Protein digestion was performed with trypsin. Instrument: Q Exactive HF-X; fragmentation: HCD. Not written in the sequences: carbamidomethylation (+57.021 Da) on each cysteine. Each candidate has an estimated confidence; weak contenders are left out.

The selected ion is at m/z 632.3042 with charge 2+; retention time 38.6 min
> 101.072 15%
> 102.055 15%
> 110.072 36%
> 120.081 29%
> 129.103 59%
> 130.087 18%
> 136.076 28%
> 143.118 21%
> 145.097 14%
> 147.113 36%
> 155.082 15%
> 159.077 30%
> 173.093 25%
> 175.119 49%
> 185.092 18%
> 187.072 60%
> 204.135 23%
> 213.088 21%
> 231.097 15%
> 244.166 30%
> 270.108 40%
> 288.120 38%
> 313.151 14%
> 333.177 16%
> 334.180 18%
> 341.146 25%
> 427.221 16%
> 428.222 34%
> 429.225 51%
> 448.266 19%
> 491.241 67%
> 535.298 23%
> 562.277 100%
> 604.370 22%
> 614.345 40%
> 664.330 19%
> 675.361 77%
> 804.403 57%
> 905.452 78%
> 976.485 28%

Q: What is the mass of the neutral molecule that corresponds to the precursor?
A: By the relation M = (m/z − 1.00728) × 2, M is 1262.594 Da.

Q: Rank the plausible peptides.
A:
1. GETATEIAGCVR [near certain, 99%]

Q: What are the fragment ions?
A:
  102.055 imm(E)
  145.097 internal-TA-CO
  155.082 internal-TA-H2O
  159.077 a2
  173.093 internal-TA
  175.119 y1
  187.072 b2
  213.088 internal-ET-H2O
  231.097 internal-ET
  270.108 b3-H2O
  288.120 b3
  341.146 b4-H2O
  491.241 y4
  562.277 y5
  675.361 y6
  804.403 y7
  905.452 y8
  976.485 y9

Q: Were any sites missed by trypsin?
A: None present.

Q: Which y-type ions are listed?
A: y1, y4, y5, y6, y7, y8 and y9.